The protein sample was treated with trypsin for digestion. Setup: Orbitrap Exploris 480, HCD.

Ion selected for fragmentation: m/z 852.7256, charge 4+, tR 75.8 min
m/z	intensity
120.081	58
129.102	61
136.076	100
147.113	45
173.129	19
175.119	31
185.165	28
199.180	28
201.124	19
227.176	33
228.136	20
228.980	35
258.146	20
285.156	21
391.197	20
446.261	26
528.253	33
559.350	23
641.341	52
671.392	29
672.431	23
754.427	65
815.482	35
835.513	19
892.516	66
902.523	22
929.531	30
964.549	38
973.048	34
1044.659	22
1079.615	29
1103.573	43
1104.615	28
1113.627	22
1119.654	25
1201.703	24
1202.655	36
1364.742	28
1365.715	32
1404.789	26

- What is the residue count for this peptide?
  It contains 30 residues.

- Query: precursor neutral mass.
  Applying (m/z − 1.00728) × 4 yields 3406.873 Da.

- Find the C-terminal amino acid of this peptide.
  K, that is, lysine.

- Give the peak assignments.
  147.113 y1+ +K, 446.261 y4+ +AVE, 559.350 y5+ +L, 672.431 y6+ +I, 892.516 y8+ +GY, 1119.654 y10+ +NL, 1364.742 y12+ +NM, 391.197 b3+ +NYI, 528.253 b4+ +H, 641.341 b5+ +L, 754.427 b6+ +I, 964.549 b8+ +PL, 815.482 b14++, 929.531 b16++ +LD, 973.048 b17++ +S, 1079.615 b19++ +VN, 129.102 y1-H2O+, 258.146 y2-H2O+, 199.180 internal-LI-CO, 227.176 internal-LI, 228.136 internal-NL, 285.156 internal-NLG, 136.076 Y immonium

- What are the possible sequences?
  NYIHLIPLVERPAILDSVNMNLGYILAVEK - almost certain

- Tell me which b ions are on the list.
  b3, b4, b5, b6, b8, b14, b16, b17 and b19.

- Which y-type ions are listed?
  y1, y4, y5, y6, y8, y10 and y12.

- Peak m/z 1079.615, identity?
  The ion b19++ accounts for m/z 1079.615: the first 19 residues (NYIHLIPLVERPAILDSVN), charge 2+.

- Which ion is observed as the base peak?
  The peak at m/z 136.076 is Y immonium: the immonium ion of tyrosine.